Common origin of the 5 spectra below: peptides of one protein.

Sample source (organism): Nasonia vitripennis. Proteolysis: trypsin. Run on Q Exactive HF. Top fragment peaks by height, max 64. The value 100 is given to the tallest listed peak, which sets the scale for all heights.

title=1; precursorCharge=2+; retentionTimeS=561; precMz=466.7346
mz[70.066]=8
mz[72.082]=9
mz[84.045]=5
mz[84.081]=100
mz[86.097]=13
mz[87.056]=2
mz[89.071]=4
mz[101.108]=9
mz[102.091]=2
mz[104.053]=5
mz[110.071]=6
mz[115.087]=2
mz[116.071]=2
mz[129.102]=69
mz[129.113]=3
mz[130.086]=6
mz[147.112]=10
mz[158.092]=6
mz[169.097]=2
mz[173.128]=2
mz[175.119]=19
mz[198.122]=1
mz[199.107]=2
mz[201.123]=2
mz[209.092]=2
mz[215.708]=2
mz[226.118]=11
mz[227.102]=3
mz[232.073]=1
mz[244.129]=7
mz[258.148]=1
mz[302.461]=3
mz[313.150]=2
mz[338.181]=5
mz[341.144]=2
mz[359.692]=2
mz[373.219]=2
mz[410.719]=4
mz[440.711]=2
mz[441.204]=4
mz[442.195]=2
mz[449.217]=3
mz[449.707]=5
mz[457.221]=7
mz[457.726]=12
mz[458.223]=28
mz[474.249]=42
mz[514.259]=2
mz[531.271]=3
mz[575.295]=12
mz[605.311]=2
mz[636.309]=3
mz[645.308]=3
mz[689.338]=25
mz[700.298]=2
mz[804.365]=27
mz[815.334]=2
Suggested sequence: KDNTPAMR (prob. 99%)
Ion assignments: imm. K-NH3 84.081; y4 474.249; prec-NH3²⁺ 458.223; y7 804.365; y6 689.338; y1 175.119; prec-H2O²⁺ 457.726; y5 575.295; b2-H2O 226.118; a1 101.108; imm. P 70.066; b2 244.129; y4-NH3 457.221; y1-NH3 158.092; imm. M 104.053; b4-H2O 441.204; b2-NH3 227.102; imm. R 129.113; TP internal 199.107; b3-NH3 341.144; PA internal 169.097; b4-NH3 442.195; imm. N 87.056; NTP internal 313.150

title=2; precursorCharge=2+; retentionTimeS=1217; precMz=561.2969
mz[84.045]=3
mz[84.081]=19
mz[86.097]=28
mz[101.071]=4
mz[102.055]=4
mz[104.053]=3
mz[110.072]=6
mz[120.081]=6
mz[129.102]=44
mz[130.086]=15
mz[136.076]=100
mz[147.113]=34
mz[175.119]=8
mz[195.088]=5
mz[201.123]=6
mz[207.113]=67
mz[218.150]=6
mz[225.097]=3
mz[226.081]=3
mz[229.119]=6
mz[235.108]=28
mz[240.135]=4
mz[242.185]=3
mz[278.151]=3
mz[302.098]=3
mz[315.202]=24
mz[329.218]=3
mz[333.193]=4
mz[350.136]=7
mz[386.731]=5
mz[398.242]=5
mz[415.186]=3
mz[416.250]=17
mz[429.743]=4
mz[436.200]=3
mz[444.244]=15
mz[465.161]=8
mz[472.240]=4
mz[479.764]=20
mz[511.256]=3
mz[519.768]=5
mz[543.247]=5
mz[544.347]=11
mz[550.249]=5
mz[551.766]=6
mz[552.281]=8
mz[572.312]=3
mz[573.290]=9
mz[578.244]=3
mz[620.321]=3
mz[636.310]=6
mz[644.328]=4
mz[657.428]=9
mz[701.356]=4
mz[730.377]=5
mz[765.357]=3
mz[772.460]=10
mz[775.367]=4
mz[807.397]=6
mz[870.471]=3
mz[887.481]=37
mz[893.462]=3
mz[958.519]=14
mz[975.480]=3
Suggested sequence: YADDLKTPAK (prob. 99%)
Ion assignments: imm. Y 136.076; a2 207.113; y1-H2O 129.102; y8 887.481; y1 147.113; b2 235.108; imm. L/I 86.097; y3 315.202; y9²⁺ 479.764; imm. K-NH3 84.081; y4 416.250; y8²⁺ 444.244; y1-NH3 130.086; y9 958.519; y5 544.347; y7 772.460; y6 657.428; b4 465.161; b3 350.136; DL internal 229.119; b7 807.397; y2-NH3 201.123; y2 218.150; a5 550.249; y4-H2O 398.242; y7²⁺ 386.731; DDLK internal 472.240; LK internal 242.185; b5 578.244; ADD internal 302.098; b9 975.480; y6²⁺ 329.218

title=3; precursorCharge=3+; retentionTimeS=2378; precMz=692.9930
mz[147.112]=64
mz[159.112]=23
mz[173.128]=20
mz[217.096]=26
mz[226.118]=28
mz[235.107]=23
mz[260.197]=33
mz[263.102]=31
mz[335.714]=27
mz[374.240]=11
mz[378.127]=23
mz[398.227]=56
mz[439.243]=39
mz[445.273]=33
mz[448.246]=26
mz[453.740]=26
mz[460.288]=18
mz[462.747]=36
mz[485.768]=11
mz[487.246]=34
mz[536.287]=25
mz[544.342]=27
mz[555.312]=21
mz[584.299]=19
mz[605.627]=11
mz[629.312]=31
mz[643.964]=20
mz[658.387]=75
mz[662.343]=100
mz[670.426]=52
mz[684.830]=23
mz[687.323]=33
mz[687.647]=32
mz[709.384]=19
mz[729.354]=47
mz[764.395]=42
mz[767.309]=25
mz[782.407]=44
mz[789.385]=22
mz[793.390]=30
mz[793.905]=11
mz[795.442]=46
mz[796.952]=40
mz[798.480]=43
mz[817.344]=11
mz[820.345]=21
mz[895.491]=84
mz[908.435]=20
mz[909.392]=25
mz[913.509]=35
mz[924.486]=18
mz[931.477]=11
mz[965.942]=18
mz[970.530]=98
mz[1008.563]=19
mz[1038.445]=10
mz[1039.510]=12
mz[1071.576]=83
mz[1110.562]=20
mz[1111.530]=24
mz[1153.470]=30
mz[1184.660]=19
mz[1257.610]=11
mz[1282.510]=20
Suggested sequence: FDDNKAEFADEHNVANLK (prob. 99%)
Ion assignments: y6 658.387; y1 147.112; y7²⁺ 398.227; y13²⁺ 729.354; y7 795.442; y8²⁺ 462.747; y2 260.197; prec-NH3³⁺ 687.323; y4 445.273; b2 263.102; y11²⁺ 629.312; y14²⁺ 793.390; b10 1153.470; y5 544.342; y8-H2O²⁺ 453.740; b13²⁺ 767.309; b16²⁺ 909.392; a2 235.107; y12-H2O²⁺ 684.830; b3 378.127; b7 820.345; y17³⁺ 643.964; y10 1110.562; b11 1282.510; b17²⁺ 965.942; y8 924.486; y9 1039.510; y3 374.240; y16³⁺ 605.627; y11 1257.610; b9 1038.445

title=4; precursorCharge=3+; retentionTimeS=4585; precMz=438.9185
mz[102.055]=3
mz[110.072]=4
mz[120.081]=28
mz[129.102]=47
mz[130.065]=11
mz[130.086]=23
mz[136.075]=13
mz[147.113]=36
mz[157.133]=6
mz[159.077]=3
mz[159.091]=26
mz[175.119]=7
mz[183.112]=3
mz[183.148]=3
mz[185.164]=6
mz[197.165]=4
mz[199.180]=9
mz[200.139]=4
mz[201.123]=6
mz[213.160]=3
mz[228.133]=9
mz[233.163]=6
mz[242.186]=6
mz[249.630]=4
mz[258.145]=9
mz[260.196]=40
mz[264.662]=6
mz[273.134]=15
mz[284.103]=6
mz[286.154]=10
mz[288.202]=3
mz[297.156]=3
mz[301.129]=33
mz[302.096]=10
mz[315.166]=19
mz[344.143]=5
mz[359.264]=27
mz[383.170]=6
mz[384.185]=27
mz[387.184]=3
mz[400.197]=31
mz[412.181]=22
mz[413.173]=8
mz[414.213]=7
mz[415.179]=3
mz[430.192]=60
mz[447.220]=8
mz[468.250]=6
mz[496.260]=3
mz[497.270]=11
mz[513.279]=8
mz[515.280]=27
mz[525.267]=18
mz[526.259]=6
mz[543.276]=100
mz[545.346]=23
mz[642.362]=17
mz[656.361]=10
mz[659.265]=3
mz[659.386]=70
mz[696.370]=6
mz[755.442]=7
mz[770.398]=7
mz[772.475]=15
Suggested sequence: KADDIINWVLK (prob. 99%)
Ion assignments: b5 543.276; y5 659.386; b4 430.192; y1-H2O 129.102; y2 260.196; y1 147.113; NW internal 301.129; NWV internal 400.197; y3 359.264; a5 515.280; imm. W 159.091; y4 545.346; y1-NH3 130.086; b4-H2O 412.181; b3 315.166; b5-H2O 525.267; y5-NH3 642.362; NW-CO internal 273.134; y6 772.475; b6 656.361; WV internal 286.154; ADD internal 302.096; IN internal 228.133; INWV internal 513.279; INW internal 414.213; y6-NH3 755.442; b7 770.398; VL-CO internal 185.164; y4-NH3²⁺ 264.662; y2-H2O 242.186; DDI internal 344.143; b2 200.139; b3-H2O 297.156; VL internal 213.160; b2-NH3 183.112; ADDI internal 415.179

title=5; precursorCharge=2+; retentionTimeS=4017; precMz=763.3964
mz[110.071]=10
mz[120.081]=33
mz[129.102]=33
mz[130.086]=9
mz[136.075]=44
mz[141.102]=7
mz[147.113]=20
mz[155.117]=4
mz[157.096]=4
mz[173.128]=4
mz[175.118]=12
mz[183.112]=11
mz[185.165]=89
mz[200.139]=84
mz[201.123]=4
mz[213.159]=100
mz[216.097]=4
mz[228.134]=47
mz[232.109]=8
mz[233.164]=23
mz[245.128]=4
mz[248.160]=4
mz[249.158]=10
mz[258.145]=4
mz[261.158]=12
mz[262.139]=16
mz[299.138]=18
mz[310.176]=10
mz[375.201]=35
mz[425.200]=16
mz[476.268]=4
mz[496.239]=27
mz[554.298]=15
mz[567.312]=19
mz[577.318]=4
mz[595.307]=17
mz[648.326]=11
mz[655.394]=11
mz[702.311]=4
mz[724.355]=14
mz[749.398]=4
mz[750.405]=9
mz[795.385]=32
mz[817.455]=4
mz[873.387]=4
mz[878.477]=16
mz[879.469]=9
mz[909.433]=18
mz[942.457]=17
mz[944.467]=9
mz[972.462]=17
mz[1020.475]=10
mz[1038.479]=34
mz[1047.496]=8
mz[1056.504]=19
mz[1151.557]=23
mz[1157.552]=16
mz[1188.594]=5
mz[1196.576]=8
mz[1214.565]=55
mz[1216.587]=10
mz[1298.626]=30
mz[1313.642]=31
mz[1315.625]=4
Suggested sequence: VLVGTNFAEVAYDK (prob. 99%)
Ion assignments: b2 213.159; a2 185.165; y11 1214.565; imm. Y 136.075; y9-H2O 1038.479; y1-H2O 129.102; imm. F 120.081; y7 795.385; y12 1313.642; y4 496.239; y1 147.113; b6-NH3 567.312; y9 1056.504; y8 942.457; y5 595.307; y3 425.200; y10 1157.552; y2 262.139; y6 724.355; y1-NH3 130.086; VGT internal 258.145; VG internal 157.096; TN internal 216.097

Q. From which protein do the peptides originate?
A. Protein disulfide-isomerase (100121753, A0A7M7G6G1).

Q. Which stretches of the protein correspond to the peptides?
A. KADDIINWVLK (120-130), FDDNKAEFADEHNVANLK (208-225), YADDLKTPAK (270-279), KDNTPAMR (308-315), VLVGTNFAEVAYDK (370-383).

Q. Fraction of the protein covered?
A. Together they cover 61 out of 496 residues (12%).